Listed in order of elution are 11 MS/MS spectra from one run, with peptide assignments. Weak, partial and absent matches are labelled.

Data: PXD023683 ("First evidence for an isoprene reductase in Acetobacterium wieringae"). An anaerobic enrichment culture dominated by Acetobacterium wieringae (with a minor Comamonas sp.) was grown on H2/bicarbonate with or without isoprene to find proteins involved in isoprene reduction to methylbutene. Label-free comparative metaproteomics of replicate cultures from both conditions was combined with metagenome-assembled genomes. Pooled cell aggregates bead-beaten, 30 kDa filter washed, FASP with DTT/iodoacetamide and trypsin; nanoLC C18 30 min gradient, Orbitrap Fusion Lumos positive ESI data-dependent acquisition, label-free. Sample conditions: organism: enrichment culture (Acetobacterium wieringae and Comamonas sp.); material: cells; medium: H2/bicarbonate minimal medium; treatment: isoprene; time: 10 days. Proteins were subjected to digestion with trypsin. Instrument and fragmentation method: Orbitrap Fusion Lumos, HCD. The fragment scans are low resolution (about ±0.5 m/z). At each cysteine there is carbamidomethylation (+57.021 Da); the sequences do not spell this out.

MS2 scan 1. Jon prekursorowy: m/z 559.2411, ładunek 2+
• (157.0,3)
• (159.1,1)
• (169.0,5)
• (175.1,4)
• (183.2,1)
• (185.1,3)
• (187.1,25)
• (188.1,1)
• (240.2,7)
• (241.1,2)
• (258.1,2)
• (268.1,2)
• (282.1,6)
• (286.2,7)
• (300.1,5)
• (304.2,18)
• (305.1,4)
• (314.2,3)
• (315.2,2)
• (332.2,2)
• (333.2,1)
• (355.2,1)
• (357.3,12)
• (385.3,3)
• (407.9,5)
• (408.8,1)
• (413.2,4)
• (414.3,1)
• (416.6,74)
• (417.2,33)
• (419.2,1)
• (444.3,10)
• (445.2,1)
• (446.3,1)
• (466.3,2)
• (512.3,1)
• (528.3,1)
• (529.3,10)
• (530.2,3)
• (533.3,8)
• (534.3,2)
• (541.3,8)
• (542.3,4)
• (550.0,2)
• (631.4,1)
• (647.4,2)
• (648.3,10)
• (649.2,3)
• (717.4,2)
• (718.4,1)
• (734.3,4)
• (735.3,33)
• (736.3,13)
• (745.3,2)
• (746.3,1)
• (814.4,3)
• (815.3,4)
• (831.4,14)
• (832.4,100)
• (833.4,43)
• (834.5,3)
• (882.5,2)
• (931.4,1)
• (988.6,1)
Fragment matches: y7 (832.4), y7++ (416.6), y7 iso1 (833.4), y6 (735.3), b2 (187.1), y2 (304.2), y6 iso1 (736.3), y5 (648.3), y4 (533.3), b2-H2O (169.0), y7-NH3 (815.3), y1 (175.1), y5 iso1 (649.2), a3 (258.1), y6-H2O (717.4), y4 iso1 (534.3), y3 (419.2)
Best match: EGVPSN(deam)NDER - fairly high; or EGVPSNN(deam)DER - very low
Same sequence; the site is what is uncertain.

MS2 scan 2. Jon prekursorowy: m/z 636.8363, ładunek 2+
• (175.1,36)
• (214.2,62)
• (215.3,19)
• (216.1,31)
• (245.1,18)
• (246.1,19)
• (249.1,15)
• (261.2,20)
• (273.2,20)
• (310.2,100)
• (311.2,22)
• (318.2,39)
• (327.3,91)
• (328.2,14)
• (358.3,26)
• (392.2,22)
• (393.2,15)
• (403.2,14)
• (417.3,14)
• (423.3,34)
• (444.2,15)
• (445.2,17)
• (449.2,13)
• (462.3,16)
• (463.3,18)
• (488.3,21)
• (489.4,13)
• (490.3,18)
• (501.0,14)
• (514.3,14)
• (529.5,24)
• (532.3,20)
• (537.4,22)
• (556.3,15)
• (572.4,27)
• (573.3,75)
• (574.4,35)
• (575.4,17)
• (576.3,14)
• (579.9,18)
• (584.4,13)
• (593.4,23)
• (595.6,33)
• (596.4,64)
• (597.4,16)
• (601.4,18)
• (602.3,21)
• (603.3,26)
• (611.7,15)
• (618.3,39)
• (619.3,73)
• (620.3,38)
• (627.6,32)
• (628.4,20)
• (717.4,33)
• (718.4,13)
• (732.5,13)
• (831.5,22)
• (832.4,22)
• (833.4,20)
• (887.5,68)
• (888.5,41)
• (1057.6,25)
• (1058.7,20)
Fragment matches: y8 (887.5), y8 iso1 (888.5), y1 (175.1), y6 (717.4), parent-H2O++ (627.6), b2 (216.1), a4 (358.3), y10 (1057.6), y10++ (529.5), y4 (488.3), y5 (602.3), b3 (273.2), y10 iso1 (1058.7), y11++ (579.9), a3 (245.1), b6 (556.3), y9++ (501.0), y3 (417.3), y5-H2O (584.4), y6 iso1 (718.4)
Best match: NTGIGIN(deam)NANKR - low; or NTGIGINN(deam)ANKR - low
Same sequence; the site is what is uncertain.

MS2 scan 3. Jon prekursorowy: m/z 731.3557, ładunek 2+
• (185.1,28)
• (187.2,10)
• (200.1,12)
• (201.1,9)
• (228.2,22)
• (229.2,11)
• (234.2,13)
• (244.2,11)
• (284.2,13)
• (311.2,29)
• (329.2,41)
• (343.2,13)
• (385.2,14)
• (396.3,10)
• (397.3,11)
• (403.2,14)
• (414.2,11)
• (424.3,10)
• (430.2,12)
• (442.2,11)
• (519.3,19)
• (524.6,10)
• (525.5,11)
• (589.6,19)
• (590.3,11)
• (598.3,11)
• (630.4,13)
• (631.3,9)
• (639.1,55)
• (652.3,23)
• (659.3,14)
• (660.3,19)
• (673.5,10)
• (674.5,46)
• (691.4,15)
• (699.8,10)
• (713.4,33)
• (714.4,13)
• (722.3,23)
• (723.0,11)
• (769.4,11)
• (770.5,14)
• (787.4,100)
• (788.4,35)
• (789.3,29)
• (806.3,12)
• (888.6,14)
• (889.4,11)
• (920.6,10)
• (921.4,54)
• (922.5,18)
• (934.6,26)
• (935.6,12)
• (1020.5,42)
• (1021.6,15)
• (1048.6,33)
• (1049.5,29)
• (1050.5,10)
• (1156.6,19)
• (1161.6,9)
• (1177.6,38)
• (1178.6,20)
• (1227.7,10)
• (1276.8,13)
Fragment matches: y8 (921.4), y9 (1020.5), b3 (329.2), b3-H2O (311.2), parent-H2O++ (722.3), b2 (228.2), y4 (519.3), y8 iso1 (922.5), y6 (691.4), y9 iso1 (1021.6), y7 (806.3), a2 (200.1), b4 (442.2), y5 (590.3), a4 (414.2), b4-H2O (424.3)
Best match: LNTLVN(deam)DTAKEEN - high

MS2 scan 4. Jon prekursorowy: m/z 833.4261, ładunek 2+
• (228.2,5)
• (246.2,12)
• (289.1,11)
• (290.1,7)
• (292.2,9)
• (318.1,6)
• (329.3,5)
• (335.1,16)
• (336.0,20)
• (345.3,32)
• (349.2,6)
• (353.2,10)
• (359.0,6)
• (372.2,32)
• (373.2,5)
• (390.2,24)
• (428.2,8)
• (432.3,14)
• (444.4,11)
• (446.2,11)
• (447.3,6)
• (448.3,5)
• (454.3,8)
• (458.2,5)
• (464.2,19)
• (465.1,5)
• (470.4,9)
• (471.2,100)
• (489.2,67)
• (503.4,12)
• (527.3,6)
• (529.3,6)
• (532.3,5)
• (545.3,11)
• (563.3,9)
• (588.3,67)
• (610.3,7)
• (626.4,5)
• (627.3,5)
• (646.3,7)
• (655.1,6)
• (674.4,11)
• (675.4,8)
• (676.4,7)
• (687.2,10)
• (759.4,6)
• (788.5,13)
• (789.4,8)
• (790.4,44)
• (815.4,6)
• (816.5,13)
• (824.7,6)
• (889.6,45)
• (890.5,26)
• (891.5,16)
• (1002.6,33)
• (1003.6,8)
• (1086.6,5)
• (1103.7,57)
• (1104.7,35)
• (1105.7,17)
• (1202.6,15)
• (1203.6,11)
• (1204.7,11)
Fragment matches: y11 (1103.7), y9 (889.6), y11 iso1 (1104.7), y10 (1002.6), y3 (345.3), y9 iso1 (890.5), b3 (336.0), b4 (464.2), y12 (1202.6), y4 (432.3), y8 (788.5), y5 (503.4), y2 (246.2), b4-H2O (446.2), b5-H2O (545.3), y12 iso1 (1203.6), y7 (674.4), b5 (563.3), y8 iso1 (789.4), y10 iso1 (1003.6), b6-H2O (646.3), b3-H2O (318.1), b7-H2O (759.4), b4 iso1 (465.1), y11-NH3 (1086.6), y2-H2O (228.2)
Best match: N(deam)GYQVTITNGNASVVK - fairly high; or NGYQ(deam)VTITNGNASVVK - very low
Same sequence; the site is what is uncertain.

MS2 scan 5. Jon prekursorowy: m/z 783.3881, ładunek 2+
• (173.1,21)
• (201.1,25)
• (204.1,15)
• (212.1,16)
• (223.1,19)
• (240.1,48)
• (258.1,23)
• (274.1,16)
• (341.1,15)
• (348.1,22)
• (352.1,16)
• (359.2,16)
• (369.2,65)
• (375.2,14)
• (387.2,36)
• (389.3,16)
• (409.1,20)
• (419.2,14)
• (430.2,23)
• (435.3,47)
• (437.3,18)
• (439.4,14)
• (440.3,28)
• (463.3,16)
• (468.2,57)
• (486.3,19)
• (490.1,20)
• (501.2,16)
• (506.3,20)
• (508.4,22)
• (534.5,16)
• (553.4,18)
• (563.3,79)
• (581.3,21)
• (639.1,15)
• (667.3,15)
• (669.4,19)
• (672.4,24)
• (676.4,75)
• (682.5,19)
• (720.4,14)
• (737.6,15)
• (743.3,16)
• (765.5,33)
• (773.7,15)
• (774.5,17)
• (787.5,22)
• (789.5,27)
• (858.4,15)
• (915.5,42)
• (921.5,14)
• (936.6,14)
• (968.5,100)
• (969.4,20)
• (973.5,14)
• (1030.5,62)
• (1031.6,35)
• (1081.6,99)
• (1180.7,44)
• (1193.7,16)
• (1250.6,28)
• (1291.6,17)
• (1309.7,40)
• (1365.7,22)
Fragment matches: y10 (1030.5), y9 (915.5), y10 iso1 (1031.6), y12 (1250.6), b2 (201.1), y6 (672.4), y4 or y8++ (430.2), y13 (1365.7), y7 (787.5), a2 (173.1), parent-H2O++ (774.5), y11 (1193.7), y3 (359.2), y8 (858.4)
Best match: VTDGYN(deam)GADLEAIVK - high

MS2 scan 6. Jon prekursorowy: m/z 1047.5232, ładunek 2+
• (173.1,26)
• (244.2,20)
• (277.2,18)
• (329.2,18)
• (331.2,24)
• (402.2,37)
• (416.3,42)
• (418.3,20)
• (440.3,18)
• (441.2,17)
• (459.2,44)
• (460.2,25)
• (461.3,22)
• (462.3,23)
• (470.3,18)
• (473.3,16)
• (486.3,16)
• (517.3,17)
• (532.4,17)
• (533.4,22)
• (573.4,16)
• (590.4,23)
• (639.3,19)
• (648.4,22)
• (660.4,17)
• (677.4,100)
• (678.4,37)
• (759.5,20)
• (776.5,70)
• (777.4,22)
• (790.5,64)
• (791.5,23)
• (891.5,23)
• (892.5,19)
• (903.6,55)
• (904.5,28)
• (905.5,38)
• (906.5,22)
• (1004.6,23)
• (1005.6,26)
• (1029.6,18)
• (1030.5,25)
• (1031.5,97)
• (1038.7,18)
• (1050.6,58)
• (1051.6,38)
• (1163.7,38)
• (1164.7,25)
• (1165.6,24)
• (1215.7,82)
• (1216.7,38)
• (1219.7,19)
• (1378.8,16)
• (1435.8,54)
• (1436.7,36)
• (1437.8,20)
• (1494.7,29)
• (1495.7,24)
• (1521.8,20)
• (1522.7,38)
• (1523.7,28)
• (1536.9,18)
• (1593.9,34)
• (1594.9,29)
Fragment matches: y6 (677.4), y7 (790.5), y9 (1050.6), y8 (903.6), y13 (1435.8), y9 iso1 (1051.6), y10 (1163.7), y6 iso1 (678.4), y13 iso1 (1436.7), y15 (1593.9), y15 iso1 (1594.9), y8 iso1 (904.5), a2 (173.1), y10 iso1 (1164.7), y5 (590.4), y4 (462.3), y7 iso1 (791.5), y14 (1536.9), y3-H2O (329.2), parent-H2O++ (1038.7), y6-NH3 (660.4), y12 (1378.8), a6 (473.3), y5-NH3 or y10-H2O++ (573.4)
Best match: SIGN(deam)GAGTGSQLFLLSQDEAK - high

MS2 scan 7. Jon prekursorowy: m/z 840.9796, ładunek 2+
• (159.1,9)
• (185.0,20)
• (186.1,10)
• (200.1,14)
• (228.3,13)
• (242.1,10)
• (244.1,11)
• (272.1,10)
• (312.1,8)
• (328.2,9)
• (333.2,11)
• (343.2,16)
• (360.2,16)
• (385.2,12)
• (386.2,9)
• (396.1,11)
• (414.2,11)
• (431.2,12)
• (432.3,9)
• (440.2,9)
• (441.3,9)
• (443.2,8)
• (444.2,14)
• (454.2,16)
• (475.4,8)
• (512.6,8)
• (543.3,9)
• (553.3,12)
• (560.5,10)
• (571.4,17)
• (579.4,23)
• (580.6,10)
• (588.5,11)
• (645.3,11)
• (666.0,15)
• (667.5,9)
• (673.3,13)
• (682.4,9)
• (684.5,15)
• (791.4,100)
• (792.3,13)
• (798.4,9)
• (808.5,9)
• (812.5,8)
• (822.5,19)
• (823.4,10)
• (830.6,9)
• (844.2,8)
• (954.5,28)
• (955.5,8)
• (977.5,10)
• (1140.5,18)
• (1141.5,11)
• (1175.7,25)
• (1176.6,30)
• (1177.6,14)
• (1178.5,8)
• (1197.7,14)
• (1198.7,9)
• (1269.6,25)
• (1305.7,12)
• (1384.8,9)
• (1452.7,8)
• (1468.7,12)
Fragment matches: a2 (185.0), y3 (343.2), y12 (1197.7), b4 (385.2), y15 (1468.7), y4 (414.2), b3 (328.2), y12 iso1 (1198.7), y8 (798.4)
Best match: IVN(deam)GVNATLDAVVAPVK - medium

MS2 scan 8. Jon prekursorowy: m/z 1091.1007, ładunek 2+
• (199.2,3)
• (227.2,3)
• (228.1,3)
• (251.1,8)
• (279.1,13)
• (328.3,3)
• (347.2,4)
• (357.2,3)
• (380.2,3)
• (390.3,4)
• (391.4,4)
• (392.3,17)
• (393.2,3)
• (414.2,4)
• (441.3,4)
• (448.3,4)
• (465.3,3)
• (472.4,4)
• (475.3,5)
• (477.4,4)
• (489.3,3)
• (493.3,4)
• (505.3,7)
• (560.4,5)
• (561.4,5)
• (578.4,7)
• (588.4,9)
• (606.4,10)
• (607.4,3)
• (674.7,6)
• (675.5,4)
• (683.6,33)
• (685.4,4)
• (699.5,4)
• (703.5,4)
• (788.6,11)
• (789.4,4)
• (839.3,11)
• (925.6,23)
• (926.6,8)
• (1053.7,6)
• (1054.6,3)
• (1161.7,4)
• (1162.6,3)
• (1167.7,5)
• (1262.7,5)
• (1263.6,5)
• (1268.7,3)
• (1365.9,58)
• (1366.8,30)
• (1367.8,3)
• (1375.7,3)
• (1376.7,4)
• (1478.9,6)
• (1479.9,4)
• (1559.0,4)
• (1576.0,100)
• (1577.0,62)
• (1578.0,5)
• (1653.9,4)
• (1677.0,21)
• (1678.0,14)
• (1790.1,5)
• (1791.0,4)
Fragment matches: y14 (1576.0), y14 iso1 (1577.0), y12 (1365.9), y12++ (683.6), y12 iso1 (1366.8), y8 (925.6), y15 (1677.0), b3 (392.3), y15 iso1 (1678.0), b2 (279.1), y14++ (788.6), y15++ (839.3), b5 (606.4), b5-H2O (588.4), y8 iso1 (926.6), a2 (251.1), a5 (578.4), b4 (505.3), y9 (1053.7), y13 (1478.9), y10 (1167.7), y16 (1790.1), b6-H2O (685.4), b6 (703.5), y13 iso1 (1479.9), y4 (472.4), y6 (699.5), y16 iso1 (1791.0), y14-NH3 (1559.0), a4 (477.4), b5 iso1 (607.4), y11 (1268.7), y9 iso1 (1054.6), b3 iso1 (393.2)
Best match: N(deam)YILTPLPTNQPENIALIR - high

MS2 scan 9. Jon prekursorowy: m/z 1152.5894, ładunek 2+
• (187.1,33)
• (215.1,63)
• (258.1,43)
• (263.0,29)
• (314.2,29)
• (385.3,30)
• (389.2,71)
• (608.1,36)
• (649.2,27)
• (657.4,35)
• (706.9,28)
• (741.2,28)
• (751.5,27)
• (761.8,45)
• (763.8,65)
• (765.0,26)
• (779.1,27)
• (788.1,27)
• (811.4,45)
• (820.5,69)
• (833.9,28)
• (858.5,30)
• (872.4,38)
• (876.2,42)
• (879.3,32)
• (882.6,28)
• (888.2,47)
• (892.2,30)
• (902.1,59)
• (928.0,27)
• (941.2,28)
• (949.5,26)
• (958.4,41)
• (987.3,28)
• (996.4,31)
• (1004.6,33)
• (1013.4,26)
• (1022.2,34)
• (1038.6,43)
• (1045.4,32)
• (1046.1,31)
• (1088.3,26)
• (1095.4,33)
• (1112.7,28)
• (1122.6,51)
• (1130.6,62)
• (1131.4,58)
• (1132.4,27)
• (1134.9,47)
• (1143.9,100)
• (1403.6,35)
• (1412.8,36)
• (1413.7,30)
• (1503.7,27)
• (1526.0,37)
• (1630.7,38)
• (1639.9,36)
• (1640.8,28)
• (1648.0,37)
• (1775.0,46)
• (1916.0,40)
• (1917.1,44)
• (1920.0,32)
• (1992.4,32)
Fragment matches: parent-H2O++ (1143.9), y3 (389.2), b2 (215.1), b18 iso1 (1917.1), b18 (1916.0), y14 (1648.0), b15 (1526.0), b14 (1412.8), b16 (1639.9), b7 (657.4), a2 (187.1), y19++ (1045.4), y17 (1920.0), y18++ (996.4), b14 iso1 (1413.7), b4 (385.3), y7 (892.2), b3 (314.2), y18-H2O++ (987.3), b16 iso1 (1640.8), y12 (1503.7)
Best match: TIVASGQGSTPEYVLNYLLEK with a sodium ion in place of a proton (+21.982 Da) (unlocalised) - fairly high

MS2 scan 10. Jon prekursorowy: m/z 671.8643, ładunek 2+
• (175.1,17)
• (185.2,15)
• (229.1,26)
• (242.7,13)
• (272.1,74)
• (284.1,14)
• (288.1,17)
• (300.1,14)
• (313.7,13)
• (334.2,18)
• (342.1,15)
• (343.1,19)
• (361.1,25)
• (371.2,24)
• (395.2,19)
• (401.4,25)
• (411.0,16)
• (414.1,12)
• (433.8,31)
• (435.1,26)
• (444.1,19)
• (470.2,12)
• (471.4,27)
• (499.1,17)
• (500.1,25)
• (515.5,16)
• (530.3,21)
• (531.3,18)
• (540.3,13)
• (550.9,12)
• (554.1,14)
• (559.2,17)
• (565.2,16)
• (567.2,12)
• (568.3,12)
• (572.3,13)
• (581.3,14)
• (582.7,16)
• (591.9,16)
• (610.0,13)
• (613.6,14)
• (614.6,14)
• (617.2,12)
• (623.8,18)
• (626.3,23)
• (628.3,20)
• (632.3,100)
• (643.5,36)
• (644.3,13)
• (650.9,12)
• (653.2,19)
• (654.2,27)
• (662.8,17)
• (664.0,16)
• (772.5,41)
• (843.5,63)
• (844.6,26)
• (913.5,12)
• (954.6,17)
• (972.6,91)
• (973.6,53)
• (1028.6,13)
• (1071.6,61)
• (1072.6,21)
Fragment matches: y8 (972.6), b2 (272.1), y7 (843.5), y9 (1071.6), y8 iso1 (973.6), y6 (772.5), y5 (643.5), y7 iso1 (844.6), y3 (401.4), b4 (500.1), b3 (371.2), y9 iso1 (1072.6), y4 (530.3), y1 (175.1), y2 (288.1), parent-H2O++ (662.8), y5 iso1 (644.3)
Best match: (carb)-DIVEAEIEILR - medium

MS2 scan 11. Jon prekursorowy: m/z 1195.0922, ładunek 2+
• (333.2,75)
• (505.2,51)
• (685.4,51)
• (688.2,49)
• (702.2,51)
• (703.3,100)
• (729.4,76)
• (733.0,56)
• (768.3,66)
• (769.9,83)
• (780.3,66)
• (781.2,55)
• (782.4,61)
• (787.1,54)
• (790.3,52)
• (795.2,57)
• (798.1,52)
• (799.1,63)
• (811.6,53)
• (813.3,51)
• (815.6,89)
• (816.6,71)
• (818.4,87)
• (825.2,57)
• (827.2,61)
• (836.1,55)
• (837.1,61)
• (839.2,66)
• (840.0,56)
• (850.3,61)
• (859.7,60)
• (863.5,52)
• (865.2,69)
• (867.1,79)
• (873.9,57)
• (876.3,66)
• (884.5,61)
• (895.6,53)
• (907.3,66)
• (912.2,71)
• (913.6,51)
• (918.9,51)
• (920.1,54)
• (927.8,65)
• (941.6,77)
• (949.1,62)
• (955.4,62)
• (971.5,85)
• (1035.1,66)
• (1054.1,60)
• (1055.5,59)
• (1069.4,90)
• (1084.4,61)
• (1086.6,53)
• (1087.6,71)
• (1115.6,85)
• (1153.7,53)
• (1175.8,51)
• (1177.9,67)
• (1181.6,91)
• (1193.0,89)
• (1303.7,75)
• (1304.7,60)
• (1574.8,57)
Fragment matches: y6 (703.3), y12 (1303.7), y10 (1087.6), b10-H2O (955.4), b9-H2O (884.5), y12 iso1 (1304.7), y15 (1574.8), b11 (1086.6), y4 (505.2), b7 (702.2)
Best match: SGDAQDQLSAISEALSLVVENN(deam)K - very low; or SGDAQDQLSAISEALSLVVEN(deam)NK - very low
Same sequence; the site is what is uncertain.